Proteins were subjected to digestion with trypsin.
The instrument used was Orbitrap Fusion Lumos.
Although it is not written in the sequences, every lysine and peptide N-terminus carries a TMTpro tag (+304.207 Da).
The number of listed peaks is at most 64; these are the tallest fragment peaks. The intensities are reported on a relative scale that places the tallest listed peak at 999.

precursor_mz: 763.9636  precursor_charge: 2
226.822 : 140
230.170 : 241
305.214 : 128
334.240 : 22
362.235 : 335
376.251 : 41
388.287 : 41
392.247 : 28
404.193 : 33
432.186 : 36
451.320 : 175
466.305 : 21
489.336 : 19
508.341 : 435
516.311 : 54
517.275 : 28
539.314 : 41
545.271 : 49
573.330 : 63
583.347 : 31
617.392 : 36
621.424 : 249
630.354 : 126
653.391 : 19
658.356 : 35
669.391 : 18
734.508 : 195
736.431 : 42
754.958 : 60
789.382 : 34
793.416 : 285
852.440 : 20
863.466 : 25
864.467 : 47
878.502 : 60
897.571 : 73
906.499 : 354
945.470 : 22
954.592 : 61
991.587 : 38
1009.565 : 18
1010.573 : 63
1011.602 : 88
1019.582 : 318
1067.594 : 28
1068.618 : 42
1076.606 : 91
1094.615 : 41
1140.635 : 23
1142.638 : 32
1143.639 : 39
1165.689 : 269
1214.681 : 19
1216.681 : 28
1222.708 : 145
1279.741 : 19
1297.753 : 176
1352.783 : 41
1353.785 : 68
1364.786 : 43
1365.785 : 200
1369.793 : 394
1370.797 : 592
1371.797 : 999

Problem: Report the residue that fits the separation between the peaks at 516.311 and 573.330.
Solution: With a residue mass of 57.021, glycine (G) matches the gap of 57.019.

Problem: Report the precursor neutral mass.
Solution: In daltons, 1525.913, from (m/z − 1.00728) × 2.

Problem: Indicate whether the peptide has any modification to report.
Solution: No, nothing to report.

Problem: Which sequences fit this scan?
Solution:
- GPGGGYLLGK (prob. 0.99)

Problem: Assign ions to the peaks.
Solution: y2 508.341; b7 906.499; b1 362.235; b8 1019.582; b6 793.416; y9 1165.689; y3 621.424; y4 734.508; y1 451.320; whole tag 305.214; b5 630.354; b9 1076.606; y5 897.571; b4 573.330; y6 954.592; prec-H2O 2+ 754.958; a7 878.502; b3 516.311; internal PGGGYL 545.271; a8 991.587; internal PGGGY 432.186; y9 2+ 583.347; a1 334.240

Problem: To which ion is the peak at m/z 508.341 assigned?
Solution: The peak at m/z 508.341 comes from y2, that is, the last 2 residues (GK), charge 1+.

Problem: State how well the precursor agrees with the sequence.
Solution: The deviation from the calculated m/z of 763.9630 is +0.8 ppm.